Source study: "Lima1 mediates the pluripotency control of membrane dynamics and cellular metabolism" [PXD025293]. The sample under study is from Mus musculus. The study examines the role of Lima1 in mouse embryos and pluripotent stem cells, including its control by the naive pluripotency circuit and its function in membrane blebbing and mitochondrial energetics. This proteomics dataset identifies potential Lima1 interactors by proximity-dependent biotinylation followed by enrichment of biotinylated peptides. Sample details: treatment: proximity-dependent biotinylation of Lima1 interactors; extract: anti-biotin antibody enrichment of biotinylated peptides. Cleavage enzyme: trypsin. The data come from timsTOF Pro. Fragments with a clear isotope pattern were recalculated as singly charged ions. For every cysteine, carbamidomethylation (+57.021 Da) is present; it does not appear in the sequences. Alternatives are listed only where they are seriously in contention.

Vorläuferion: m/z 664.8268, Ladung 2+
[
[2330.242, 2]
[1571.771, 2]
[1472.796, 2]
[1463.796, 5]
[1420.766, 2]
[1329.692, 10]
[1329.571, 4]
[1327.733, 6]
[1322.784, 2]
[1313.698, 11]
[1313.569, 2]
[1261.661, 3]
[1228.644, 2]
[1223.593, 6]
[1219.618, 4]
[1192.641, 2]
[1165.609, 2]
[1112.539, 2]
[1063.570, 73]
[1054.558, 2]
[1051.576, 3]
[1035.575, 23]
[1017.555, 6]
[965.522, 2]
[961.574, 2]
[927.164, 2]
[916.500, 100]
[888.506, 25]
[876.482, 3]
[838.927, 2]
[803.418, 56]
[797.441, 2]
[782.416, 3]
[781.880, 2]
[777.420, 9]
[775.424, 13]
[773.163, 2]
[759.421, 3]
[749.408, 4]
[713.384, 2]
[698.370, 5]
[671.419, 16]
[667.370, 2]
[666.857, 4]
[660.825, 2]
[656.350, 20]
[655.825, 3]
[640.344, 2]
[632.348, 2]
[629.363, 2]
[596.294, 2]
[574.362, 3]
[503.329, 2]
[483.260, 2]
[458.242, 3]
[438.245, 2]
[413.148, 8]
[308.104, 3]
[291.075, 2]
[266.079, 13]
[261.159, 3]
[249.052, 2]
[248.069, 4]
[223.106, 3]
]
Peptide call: RPPSAFFLFCS [high, 99%]
Modified residues: only the fixed ones | Chemical formula: C63H89N15O15S | Calculated mass: 1327.6383 Da | Mass error: +0.5 ppm | Cleavages seen: 6 of 10 | Observed mass: 1327.639 Da | Order not shown by the fragments: R1-S4, A5-F6
Annotated peaks: y(2) 266.079; y(3) 413.148; b(4) 438.245; b(6) 656.350; b(7) 803.418; b(8) 916.500; b(9) 1063.570; b(10) 1223.593; y(2)-H2O 248.069; a(7) 775.424; a(8) 888.506; a(9) 1035.575; p-H2O²⁺ 655.825; FL internal 261.159; FC internal 308.104